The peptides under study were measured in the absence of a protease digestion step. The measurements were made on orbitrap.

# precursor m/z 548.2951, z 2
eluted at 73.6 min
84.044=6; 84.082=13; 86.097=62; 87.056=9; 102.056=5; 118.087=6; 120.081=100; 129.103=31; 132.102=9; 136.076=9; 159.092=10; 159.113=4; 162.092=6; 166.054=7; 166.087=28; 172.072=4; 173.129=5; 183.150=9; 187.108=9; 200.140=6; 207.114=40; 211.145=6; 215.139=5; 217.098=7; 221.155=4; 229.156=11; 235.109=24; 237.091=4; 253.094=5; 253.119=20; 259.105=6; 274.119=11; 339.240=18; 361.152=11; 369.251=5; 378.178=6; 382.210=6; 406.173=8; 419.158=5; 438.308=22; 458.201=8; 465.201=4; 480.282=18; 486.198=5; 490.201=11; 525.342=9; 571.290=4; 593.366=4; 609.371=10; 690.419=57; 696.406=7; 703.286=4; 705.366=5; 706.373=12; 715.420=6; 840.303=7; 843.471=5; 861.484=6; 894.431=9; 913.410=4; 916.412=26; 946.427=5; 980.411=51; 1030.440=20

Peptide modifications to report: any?
The answer is no.

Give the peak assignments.
| m/z | ion |
|---|---|
| 166.087 | y1 |
| 253.119 | y2 |
| 480.282 | y4 |
| 593.366 | y5 |
| 690.419 | y6 |
| 861.484 | y8 |
| 235.109 | b2 |
| 406.173 | b4 |
| 843.471 | b8 |
| 217.098 | b2-H2O |
| 274.119 | b3-H2O |
| 486.198 | b5-NH3 |
| 207.114 | a2 |
| 378.178 | a4 |
| 159.113 | internal VS-CO |
| 172.072 | internal GN |
| 183.150 | internal PI-CO |
| 187.108 | internal VS |
| 211.145 | internal PI |
| 259.105 | internal SGN |
| 339.240 | internal PIK |
| 382.210 | internal GNPI |
| 438.308 | internal PIKV |
| 525.342 | internal PIKVS |
| 84.082 | immonium K-NH3 |
| 86.097 | immonium L/I |
| 87.056 | immonium N |
| 120.081 | immonium F |

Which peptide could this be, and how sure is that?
{"FSGNPIKVSF": 0.99}